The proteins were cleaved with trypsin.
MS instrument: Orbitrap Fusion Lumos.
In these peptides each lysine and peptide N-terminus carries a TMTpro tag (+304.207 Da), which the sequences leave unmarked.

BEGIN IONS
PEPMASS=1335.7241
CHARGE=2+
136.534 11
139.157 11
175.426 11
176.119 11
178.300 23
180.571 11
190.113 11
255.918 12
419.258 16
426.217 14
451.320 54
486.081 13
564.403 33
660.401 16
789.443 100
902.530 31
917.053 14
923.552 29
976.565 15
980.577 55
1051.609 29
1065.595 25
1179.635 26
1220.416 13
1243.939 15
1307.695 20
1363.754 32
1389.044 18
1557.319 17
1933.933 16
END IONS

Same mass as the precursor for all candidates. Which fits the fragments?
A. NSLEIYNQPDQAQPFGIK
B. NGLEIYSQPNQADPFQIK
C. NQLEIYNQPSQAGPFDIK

Option C: NQLEIYNQPSQAGPFDIK.

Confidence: 0.99
Fragment annotation:
| m/z | ion |
|---|---|
| 419.258 | b_1 |
| 451.320 | y_1 |
| 564.403 | y_2 |
| 660.401 | b_3 |
| 789.443 | b_4 |
| 902.530 | b_5 |
| 923.552 | y_5 |
| 980.577 | y_6 |
| 1051.609 | y_7 |
| 1065.595 | b_6 |
| 1179.635 | b_7 |
| 1307.695 | b_8 |
| 1363.754 | y_10 |